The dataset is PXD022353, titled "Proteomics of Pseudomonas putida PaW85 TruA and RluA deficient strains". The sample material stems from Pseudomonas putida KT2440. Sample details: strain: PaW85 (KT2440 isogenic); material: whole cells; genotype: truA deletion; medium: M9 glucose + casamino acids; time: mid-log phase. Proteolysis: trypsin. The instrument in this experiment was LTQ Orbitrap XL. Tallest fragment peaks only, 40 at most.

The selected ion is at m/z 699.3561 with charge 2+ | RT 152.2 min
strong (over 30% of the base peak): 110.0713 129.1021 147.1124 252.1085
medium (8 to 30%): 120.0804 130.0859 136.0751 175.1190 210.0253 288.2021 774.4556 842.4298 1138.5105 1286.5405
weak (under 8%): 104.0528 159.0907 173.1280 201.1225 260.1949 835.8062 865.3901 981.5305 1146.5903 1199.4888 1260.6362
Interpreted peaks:
m/z 147.11: y1 +K
m/z 260.19: y2 +I
m/z 774.46: y8
m/z 1146.59: y11 +DAW
m/z 1260.64: y12 +N
m/z 252.11: b2 +HN
m/z 865.39: b8
m/z 1138.51: b11 +MAA
m/z 129.10: y1-H2O
m/z 130.09: y1-NH3
m/z 104.05: imm M
m/z 110.07: imm H
m/z 159.09: imm W
Rank 1: HNDAWALGMAAIK
Chance of being right: 0.99
PTMs: none
Explained intensity: 67%
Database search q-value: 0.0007
Taxon: Pseudomonas putida
Neutral mass: 1396.698 Da
Stretches of unproven order: D3-W5, A6-G8, M9-A11